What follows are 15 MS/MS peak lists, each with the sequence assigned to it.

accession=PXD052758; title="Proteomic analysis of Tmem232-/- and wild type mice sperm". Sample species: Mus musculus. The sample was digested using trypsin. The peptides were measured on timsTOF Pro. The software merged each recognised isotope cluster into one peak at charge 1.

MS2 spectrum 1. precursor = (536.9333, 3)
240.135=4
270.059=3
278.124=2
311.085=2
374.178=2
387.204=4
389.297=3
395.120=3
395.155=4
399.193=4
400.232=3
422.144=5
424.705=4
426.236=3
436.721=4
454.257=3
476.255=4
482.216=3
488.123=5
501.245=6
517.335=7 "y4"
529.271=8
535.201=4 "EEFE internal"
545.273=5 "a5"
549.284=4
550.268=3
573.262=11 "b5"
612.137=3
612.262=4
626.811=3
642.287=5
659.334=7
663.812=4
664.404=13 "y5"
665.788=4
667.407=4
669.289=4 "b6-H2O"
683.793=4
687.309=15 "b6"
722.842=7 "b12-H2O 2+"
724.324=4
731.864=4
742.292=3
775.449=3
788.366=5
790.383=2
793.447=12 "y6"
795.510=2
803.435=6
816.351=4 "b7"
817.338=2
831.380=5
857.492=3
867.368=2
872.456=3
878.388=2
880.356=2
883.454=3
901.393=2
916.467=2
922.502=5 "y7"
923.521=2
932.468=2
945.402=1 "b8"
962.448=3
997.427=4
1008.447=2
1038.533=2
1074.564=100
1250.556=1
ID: RGETENEEFEKLK
Est. probability: 0.90
Explained intensity: 23% | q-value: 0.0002 | Precursor neutral mass: 1607.778 Da

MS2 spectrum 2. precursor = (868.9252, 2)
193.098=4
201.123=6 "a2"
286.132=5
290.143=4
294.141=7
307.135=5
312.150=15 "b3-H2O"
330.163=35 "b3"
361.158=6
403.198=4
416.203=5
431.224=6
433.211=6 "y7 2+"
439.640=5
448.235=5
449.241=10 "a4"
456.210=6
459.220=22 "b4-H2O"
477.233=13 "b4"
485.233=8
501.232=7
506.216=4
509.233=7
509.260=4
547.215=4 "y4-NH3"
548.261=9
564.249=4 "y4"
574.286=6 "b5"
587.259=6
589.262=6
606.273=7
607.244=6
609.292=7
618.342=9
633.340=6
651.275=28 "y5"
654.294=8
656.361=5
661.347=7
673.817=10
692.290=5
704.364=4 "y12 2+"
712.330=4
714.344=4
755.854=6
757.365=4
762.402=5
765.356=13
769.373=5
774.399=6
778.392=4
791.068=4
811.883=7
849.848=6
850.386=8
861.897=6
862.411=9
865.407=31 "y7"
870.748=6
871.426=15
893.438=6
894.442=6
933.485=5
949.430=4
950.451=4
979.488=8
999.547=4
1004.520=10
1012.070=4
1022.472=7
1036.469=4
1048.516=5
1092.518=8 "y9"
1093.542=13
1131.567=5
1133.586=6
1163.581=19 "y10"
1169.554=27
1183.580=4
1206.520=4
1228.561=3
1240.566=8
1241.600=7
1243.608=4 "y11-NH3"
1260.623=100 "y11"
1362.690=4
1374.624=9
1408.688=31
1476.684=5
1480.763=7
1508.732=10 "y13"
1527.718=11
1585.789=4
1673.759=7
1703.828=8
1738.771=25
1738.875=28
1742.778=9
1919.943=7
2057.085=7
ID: EVTFPANLTISQEC[Carbamidomethyl]K
Est. probability: 0.99
Explained intensity: 35% | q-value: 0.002 | Precursor neutral mass: 1735.836 Da

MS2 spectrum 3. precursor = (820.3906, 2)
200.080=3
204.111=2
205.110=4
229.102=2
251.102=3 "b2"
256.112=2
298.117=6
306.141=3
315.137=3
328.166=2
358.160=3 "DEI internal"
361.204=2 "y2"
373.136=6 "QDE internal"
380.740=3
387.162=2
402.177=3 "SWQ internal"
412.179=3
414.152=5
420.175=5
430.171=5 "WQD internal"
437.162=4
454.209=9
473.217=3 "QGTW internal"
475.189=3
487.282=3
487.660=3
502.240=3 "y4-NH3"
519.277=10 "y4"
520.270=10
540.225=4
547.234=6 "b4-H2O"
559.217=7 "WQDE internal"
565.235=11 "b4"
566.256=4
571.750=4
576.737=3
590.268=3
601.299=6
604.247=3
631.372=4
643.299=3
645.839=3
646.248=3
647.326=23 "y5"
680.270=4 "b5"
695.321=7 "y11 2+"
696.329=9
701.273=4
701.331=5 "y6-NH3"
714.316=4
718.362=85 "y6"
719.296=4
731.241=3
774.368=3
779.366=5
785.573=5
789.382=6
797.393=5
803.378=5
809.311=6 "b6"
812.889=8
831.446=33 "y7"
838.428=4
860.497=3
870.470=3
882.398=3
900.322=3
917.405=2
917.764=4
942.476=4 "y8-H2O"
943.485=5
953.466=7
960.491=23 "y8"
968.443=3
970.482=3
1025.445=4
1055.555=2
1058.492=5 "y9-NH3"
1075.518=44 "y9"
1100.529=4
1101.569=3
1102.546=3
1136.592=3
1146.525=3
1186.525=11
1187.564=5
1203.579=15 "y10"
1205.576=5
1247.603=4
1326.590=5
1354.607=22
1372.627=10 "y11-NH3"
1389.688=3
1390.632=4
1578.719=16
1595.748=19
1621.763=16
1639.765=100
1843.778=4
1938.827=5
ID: YSWQDEIAQGTWR
Est. probability: 0.90
Explained intensity: 42% | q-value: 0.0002 | Precursor neutral mass: 1638.767 Da

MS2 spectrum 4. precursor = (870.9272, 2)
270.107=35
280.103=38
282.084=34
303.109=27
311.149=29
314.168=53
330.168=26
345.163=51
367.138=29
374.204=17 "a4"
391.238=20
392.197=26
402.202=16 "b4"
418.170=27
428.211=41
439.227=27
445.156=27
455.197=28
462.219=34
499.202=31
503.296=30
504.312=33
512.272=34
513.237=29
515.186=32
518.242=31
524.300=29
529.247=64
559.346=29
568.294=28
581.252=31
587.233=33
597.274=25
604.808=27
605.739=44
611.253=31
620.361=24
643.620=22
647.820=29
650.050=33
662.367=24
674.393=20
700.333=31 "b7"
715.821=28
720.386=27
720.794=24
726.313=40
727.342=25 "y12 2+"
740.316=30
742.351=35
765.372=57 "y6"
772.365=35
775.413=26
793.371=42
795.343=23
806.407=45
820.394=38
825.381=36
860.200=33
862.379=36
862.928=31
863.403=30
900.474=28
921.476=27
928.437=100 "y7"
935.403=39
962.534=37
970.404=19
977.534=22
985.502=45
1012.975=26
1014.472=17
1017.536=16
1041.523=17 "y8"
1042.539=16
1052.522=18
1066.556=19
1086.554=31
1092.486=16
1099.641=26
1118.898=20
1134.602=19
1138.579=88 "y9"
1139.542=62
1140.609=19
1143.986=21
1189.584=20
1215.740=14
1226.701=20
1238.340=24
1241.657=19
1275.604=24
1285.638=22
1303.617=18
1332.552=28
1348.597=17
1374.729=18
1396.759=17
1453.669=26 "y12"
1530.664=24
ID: STVNNSPLYSLVMC[Carbamidomethyl]R
Est. probability: 0.90
Explained intensity: 13% | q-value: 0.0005 | Precursor neutral mass: 1739.840 Da

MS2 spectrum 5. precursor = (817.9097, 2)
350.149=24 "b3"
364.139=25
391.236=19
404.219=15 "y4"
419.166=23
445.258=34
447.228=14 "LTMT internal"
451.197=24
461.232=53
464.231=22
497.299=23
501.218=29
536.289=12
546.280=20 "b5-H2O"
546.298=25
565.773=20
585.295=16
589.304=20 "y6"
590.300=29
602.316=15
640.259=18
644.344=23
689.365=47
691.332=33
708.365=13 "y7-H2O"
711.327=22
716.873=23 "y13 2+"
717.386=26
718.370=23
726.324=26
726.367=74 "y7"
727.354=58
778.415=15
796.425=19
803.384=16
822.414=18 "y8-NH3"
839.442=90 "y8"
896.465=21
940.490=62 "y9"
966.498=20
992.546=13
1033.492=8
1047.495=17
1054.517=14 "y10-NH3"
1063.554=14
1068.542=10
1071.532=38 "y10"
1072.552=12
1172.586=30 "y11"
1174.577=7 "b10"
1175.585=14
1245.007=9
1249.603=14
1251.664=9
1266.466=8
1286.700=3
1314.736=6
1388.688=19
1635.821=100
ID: MAFLTMTLHQGGATR
Est. probability: 0.99
Explained intensity: 32% | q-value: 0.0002 | Precursor neutral mass: 1633.805 Da

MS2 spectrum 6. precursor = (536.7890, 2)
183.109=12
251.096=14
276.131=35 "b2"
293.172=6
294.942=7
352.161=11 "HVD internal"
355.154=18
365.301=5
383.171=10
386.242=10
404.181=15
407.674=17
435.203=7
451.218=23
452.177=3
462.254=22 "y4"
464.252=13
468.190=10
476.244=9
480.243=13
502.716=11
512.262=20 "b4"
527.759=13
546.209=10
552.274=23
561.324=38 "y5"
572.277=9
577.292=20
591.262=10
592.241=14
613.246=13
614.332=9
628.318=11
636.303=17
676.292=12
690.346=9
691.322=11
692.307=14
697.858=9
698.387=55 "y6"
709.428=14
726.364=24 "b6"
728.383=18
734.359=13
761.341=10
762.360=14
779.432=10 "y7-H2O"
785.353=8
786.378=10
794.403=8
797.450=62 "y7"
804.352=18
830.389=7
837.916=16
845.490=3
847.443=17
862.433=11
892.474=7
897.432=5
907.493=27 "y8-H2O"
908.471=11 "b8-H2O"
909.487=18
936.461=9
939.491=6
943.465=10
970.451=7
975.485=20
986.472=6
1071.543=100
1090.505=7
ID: FQVHVDISK
Est. probability: 0.99
Explained intensity: 29% | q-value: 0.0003 | Precursor neutral mass: 1071.563 Da

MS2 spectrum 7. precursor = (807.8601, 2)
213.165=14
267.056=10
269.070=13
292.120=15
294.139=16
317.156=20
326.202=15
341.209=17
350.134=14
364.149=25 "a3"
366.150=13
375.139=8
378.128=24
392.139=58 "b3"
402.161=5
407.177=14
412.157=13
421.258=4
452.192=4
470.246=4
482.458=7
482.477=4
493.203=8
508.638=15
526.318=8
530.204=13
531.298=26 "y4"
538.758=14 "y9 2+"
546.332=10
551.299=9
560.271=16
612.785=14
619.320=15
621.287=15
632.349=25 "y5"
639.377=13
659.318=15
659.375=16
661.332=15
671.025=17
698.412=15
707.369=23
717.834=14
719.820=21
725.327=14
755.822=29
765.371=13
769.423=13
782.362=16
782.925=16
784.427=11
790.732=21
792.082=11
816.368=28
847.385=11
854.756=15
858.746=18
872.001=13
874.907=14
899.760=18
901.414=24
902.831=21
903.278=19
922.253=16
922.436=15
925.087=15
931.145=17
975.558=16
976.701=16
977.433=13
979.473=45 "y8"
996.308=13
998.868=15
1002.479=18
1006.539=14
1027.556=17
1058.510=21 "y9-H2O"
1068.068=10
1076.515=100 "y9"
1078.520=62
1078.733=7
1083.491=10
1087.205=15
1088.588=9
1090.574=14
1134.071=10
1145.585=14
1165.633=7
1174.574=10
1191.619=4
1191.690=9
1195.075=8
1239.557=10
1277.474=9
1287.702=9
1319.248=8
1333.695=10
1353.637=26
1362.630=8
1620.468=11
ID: DFEFPSEMTGIWR
Est. probability: 0.90
Explained intensity: 19% | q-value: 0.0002 | Precursor neutral mass: 1613.706 Da

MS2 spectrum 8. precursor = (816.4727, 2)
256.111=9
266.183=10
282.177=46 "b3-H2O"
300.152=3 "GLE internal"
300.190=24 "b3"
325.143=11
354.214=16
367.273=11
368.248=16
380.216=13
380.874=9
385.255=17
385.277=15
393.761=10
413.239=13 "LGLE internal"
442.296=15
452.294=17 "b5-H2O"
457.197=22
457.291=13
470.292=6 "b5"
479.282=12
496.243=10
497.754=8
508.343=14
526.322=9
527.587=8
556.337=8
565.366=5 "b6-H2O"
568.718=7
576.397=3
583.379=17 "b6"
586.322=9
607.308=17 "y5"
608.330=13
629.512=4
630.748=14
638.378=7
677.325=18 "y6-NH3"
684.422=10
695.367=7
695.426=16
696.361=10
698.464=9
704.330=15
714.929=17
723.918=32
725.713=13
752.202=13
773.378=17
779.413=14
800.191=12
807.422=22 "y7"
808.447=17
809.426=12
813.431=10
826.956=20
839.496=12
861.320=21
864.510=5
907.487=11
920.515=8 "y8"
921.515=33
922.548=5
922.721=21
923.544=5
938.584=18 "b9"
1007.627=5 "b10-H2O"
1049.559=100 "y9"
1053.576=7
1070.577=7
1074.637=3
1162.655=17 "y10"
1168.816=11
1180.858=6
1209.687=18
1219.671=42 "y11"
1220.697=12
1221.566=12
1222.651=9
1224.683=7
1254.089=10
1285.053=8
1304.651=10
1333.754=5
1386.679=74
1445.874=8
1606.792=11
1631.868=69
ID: VSLLGLEILSAFVDR
Est. probability: 0.99
Explained intensity: 28% | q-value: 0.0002 | Precursor neutral mass: 1630.931 Da

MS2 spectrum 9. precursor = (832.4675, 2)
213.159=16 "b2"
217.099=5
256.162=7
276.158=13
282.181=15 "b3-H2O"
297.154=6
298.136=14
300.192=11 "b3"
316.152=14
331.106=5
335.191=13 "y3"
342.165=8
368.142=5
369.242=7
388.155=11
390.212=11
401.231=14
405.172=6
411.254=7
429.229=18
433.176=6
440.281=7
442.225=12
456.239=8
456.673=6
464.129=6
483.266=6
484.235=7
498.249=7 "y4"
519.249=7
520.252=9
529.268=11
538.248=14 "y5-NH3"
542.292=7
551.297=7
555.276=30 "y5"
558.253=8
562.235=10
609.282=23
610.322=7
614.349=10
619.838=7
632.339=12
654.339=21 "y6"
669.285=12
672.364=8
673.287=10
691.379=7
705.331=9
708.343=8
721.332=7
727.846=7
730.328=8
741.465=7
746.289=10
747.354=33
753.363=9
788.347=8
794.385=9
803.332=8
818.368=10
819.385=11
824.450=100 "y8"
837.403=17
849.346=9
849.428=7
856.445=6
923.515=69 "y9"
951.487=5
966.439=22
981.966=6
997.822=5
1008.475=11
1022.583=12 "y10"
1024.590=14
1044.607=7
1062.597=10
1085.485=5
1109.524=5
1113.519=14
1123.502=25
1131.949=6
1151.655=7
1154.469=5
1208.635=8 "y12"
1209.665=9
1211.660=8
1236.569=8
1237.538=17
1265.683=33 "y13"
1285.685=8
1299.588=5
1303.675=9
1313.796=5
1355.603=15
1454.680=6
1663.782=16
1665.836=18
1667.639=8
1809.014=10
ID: VLSVGGEVVGIVGYTSK
Est. probability: 0.99
Explained intensity: 29% | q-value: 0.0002 | Precursor neutral mass: 1662.920 Da

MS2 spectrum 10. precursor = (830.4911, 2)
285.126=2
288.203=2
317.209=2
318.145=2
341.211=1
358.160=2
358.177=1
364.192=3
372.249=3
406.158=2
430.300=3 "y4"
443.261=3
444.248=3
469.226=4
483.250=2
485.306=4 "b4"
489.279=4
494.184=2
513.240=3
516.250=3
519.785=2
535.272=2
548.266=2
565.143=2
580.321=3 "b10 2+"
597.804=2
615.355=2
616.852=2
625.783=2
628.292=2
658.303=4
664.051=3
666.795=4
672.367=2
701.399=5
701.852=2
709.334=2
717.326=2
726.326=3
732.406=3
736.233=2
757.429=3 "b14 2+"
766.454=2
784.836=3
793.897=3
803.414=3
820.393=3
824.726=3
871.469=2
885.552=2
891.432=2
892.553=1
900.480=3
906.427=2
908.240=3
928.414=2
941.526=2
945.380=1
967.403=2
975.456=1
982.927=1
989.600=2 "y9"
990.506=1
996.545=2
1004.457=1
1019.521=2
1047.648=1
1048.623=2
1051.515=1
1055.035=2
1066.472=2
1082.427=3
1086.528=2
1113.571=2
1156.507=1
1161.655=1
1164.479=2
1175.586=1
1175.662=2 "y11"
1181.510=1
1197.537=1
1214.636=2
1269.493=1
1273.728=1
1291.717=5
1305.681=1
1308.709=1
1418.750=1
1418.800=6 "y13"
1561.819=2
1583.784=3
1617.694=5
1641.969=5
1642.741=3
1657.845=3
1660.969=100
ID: KLKDEGVELFAIGIK
Est. probability: 0.90
Explained intensity: 7% | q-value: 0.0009 | Precursor neutral mass: 1658.968 Da

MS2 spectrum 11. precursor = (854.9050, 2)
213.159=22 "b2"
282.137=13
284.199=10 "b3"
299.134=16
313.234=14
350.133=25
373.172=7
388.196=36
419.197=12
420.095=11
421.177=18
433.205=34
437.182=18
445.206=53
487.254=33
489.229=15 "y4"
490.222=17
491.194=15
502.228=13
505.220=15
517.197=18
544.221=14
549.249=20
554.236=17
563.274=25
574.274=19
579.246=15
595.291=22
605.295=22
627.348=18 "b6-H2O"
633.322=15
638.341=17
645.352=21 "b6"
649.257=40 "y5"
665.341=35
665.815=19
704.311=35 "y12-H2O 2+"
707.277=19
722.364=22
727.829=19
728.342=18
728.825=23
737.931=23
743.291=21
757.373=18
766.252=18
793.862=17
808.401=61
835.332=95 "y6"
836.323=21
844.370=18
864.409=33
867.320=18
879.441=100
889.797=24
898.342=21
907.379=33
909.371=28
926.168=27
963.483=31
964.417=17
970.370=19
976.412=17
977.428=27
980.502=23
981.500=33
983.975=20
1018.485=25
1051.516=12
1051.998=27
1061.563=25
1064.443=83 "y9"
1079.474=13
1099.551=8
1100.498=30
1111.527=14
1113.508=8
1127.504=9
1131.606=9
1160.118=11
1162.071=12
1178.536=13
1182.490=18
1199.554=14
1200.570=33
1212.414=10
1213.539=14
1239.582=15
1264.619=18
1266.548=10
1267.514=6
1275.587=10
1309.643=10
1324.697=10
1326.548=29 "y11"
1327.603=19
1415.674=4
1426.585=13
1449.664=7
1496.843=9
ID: LVAVDFSAAWC[Carbamidomethyl]GPC[Carbamidomethyl]R
Est. probability: 0.99
Explained intensity: 17% | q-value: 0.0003 | Precursor neutral mass: 1707.795 Da

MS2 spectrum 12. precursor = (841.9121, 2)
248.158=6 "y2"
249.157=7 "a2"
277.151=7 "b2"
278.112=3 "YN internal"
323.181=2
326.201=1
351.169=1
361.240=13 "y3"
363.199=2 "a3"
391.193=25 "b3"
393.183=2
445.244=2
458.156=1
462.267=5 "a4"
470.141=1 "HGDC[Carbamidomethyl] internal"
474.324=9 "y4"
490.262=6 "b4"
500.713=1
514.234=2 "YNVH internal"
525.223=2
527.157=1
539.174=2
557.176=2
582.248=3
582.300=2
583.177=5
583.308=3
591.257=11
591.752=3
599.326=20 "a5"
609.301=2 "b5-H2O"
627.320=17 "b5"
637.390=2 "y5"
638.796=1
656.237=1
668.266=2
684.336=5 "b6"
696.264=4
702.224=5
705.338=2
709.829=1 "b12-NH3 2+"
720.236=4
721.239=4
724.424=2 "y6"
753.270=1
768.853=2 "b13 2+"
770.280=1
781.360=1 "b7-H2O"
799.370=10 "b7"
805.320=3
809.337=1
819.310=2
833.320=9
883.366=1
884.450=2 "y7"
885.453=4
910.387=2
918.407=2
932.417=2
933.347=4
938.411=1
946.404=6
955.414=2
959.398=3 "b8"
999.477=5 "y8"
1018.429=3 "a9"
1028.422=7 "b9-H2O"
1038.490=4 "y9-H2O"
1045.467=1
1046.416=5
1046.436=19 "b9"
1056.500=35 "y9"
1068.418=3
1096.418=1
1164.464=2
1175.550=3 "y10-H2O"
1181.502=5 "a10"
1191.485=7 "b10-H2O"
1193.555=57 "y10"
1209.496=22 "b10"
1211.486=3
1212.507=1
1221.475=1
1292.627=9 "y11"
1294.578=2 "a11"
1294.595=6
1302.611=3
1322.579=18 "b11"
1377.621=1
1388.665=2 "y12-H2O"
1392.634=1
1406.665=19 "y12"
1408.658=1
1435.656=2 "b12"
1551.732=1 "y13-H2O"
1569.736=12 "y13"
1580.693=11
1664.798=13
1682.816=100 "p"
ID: LYNVHGDC[Carbamidomethyl]SYILTK
Est. probability: 0.99
Explained intensity: 75% | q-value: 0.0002 | Precursor neutral mass: 1681.810 Da

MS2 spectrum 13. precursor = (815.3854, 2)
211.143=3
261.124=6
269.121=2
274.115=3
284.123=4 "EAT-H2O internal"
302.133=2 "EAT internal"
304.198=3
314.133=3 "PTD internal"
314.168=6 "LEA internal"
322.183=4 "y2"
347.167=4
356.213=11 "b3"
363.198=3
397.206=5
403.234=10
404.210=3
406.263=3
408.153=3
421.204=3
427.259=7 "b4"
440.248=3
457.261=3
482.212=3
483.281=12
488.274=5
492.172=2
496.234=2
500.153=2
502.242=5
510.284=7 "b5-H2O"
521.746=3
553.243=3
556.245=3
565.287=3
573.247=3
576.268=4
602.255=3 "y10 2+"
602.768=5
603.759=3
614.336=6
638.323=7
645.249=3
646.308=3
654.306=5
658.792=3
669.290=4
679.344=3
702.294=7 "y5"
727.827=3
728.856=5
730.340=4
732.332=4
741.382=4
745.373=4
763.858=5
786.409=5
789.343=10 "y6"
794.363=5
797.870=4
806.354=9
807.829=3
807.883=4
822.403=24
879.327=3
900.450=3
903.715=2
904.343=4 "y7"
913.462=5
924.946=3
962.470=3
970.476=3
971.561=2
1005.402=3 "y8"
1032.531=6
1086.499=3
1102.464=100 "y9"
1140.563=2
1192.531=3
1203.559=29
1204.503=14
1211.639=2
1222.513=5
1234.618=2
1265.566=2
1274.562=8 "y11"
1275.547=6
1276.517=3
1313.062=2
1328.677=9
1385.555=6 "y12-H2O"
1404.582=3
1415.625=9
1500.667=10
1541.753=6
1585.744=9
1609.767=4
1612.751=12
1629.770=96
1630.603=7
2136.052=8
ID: LLEATPTDSC[Carbamidomethyl]GYFR
Est. probability: 0.99
Explained intensity: 26% | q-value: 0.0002 | Precursor neutral mass: 1628.756 Da

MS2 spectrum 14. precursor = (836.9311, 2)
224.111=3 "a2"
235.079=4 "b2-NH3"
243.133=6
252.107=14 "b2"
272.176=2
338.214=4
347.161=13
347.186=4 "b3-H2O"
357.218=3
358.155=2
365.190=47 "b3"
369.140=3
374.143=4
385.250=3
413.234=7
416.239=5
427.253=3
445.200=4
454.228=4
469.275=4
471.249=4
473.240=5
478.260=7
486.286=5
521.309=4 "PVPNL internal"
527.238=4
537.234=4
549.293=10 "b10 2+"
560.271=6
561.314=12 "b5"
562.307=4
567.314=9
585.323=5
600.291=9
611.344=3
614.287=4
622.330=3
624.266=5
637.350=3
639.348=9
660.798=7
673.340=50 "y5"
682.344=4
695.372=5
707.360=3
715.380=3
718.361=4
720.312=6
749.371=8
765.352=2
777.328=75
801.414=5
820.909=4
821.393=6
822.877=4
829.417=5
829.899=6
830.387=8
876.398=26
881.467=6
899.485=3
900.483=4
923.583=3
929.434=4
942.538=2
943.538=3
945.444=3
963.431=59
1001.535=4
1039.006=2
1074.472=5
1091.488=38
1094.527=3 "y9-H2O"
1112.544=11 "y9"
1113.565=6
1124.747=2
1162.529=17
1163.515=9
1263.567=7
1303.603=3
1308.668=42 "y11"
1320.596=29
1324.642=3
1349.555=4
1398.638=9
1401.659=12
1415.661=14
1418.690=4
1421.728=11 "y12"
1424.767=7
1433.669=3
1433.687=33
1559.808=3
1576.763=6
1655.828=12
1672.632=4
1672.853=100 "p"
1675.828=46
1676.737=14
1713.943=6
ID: NHLPVPNLDPHTYR
Est. probability: 0.90
Explained intensity: 30% | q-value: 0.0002 | Precursor neutral mass: 1671.848 Da

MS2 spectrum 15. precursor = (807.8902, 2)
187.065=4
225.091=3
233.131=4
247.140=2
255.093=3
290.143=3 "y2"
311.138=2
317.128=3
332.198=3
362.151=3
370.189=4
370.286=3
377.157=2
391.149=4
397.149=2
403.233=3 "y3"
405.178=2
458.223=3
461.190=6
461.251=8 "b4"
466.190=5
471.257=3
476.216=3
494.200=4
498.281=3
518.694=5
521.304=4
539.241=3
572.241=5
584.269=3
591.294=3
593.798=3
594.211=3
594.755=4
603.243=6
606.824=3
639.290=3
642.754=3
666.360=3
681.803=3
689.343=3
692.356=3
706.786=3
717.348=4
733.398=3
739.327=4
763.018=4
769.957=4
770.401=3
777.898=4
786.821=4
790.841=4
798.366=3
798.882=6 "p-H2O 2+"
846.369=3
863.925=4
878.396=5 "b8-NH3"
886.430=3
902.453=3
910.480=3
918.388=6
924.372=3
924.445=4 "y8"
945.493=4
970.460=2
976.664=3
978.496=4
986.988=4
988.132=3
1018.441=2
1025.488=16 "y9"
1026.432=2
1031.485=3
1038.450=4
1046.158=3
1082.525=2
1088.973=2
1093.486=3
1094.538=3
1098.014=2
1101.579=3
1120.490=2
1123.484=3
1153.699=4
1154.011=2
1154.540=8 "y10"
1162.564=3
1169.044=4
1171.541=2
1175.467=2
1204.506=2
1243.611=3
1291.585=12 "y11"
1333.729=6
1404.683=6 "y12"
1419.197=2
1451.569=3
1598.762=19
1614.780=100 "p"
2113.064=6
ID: [Gln->pyro-Glu]-QVLHETGFSTELDR
Est. probability: 0.90
Explained intensity: 36% | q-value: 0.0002 | Precursor neutral mass: 1613.766 Da